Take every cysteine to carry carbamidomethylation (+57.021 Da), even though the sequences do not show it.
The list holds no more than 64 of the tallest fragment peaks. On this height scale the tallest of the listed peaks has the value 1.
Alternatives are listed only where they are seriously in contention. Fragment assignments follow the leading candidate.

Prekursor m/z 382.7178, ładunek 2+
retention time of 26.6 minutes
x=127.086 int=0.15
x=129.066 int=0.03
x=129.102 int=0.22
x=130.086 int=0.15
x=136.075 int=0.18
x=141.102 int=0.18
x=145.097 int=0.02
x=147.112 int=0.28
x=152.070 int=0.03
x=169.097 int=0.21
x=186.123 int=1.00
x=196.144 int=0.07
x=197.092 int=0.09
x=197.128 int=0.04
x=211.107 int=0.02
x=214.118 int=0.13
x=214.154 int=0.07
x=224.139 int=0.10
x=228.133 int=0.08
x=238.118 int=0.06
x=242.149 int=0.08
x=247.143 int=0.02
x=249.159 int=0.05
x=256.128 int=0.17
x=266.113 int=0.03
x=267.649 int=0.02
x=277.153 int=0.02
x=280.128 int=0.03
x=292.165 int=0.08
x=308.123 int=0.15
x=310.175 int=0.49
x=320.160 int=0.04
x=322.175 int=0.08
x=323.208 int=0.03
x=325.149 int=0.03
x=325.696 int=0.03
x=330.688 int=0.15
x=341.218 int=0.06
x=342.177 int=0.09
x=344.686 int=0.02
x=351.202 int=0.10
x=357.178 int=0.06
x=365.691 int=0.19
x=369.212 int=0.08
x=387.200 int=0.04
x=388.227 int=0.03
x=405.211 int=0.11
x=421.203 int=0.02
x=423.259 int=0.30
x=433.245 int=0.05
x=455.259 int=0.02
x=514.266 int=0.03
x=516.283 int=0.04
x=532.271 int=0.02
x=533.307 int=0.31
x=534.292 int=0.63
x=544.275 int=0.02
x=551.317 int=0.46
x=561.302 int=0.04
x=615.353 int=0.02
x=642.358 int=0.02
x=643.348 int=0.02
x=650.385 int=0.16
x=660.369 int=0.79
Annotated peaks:
ion	m/z
y1	147.112
y2	310.175
y3	423.259
y4	551.317
y5	650.385
y5++	325.696
b2	214.118
b3	342.177
b4	455.259
y1-H2O	129.102
y1-NH3	130.086
y2-H2O	292.165
y4-H2O	533.307
y4-NH3	534.292
y4-NH3++	267.649
b2-NH3	197.092
b3-NH3	325.149
a2	186.123
int(QL-CO)	214.154
int(VQ)	228.133
int(QL)	242.149
int(LY-CO)	249.159
int(LY)	277.153
int(VQL)	341.218
int(QLY)	405.211
Imm-Y	136.075
Suggested sequence: NVQLYK
Conf.: very high
Formula: C35H57N9O10; Monoisotopic mass: 763.4228 Da; Precursor mass error: -2.3 ppm; Share of listed intensity explained: 61%; Backbone bonds with an ion: 5 of 5; Source protein: Proteasome subunit beta type-2 (PSMB2, P49721); Taxon: Homo sapiens; Measured neutral mass: 763.421 Da; Residues the ladder does not order: none

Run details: Sample organism: Homo sapiens. The peptides come from proteins digested with trypsin. Fragmentation used: HCD.